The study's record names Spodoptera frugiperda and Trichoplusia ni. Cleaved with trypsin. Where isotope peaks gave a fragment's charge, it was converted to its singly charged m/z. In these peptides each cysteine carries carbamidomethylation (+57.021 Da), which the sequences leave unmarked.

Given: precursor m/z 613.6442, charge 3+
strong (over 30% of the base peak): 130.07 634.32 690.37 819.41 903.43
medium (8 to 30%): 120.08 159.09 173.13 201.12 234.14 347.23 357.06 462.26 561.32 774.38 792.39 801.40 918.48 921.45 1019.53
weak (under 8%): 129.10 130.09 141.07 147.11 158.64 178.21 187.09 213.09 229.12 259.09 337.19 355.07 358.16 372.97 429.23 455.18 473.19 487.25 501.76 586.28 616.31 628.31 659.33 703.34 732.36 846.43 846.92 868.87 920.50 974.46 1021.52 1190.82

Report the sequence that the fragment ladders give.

At charge 3+, a precursor m/z of 613.6442 gives a neutral mass of 1837.911 Da.

y series from the C-terminal end, starting value H2O + H+ (19.018):
y1 147.11: +128.09 = K
y2 234.14: +87.03 = S
y3 347.23: +113.09 = L/I
y4 462.26: +115.03 = D
y5 561.32: +99.06 = V
y6 690.37: +129.05 = E
y7 819.41: +129.04 = E
y8 918.48: +99.07 = V
y9 1019.53: +101.05 = T
Going from the last y ion to the whole peptide (MH+): 819.39 = a stretch of undetermined residues

b series | from N-terminus | start H+ (1.007):
b(n) 487.25: +486.24 = a stretch of undetermined residues
b(n) 634.32: +147.07 = F
b(n) 921.45: +287.13 = a gap consistent with M + R, or T + W

b 634.32 plus y 1019.53 differs from the neutral mass plus two protons by 186.08 = W

Putting the steps together: <gap 486.24>FWTVEEVDLSK. This is not a full sequence. I and L are not distinguished.

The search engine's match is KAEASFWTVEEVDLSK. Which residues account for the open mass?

486.24 = KAEAS (calculated 486.244)
Calculated mass 1837.910 Da; observed 1837.911 Da.

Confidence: 0.99
Fragment matches:
120.08  imm(F)
129.10  y1-H2O
130.09  y1-NH3
147.11  y1
159.09  imm(W)
173.13  int(TV-CO)
201.12  int(TV)
229.12  int(VE)
234.14  y2
259.09  int(EE)
347.23  y3
358.16  int(VEE)
462.26  y4
473.19  int(EEVD)
487.25  b5
561.32  y5
616.31  b6-H2O
634.32  b6
690.37  y6
801.40  y7-H2O
819.41  y7
903.43  b8-H2O
918.48  y8
921.45  b8
1019.53  y9